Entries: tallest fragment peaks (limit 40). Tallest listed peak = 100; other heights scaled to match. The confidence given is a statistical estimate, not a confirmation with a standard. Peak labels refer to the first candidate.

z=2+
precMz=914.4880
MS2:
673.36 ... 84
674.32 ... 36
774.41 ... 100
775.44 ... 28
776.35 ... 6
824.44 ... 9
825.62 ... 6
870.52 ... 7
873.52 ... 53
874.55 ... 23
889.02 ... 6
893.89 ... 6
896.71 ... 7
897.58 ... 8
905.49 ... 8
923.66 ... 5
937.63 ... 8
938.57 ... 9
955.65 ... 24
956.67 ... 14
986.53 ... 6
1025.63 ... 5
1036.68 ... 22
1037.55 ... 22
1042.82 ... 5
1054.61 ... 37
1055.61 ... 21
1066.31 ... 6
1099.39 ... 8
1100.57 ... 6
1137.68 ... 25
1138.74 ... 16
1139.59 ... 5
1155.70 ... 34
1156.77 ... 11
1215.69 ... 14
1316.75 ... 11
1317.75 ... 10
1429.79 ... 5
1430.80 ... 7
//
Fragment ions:
| m/z | ion |
|---|---|
| 774.41 | y7 |
| 673.36 | y6 |
| 873.52 | y8 |
| 1054.61 | b10 |
| 674.32 | y6 iso1 |
| 1155.70 | b11 |
| 775.44 | y7 iso1 |
| 1137.68 | b11-H2O |
| 955.65 | b9 |
| 874.55 | y8 iso1 |
| 1036.68 | b10-H2O |
| 1037.55 | b10-NH3 |
| 1055.61 | b10 iso1 |
| 956.67 | b9 iso1 |
| 1215.69 | y11 |
| 1156.77 | b11 iso1 |
| 1316.75 | y12 |
| 1317.75 | y12 iso1 |
| 938.57 | b9-NH3 |
| 824.44 | b8-H2O |
| 905.49 | precursor-H2O^2+ |
| 937.63 | b9-H2O |
| 986.53 | y9 |
| 1429.79 | y13 |
Call: ALTIITDNIVTPENADK
ID confidence: 99%
PTMs: none
Formula: C79H134N20O29
Theoretical neutral mass: 1826.9626 Da
Precursor error: -0.6 ppm
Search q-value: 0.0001
Observed mass: 1826.961 Da

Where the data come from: The study's record names Bathymodiolus thermophilus and Bathymodiolus azoricus. Conditions of this sample: material: gill tissue. Proteolysis was carried out with trypsin. Fragment m/z values are accurate only to about 0.5.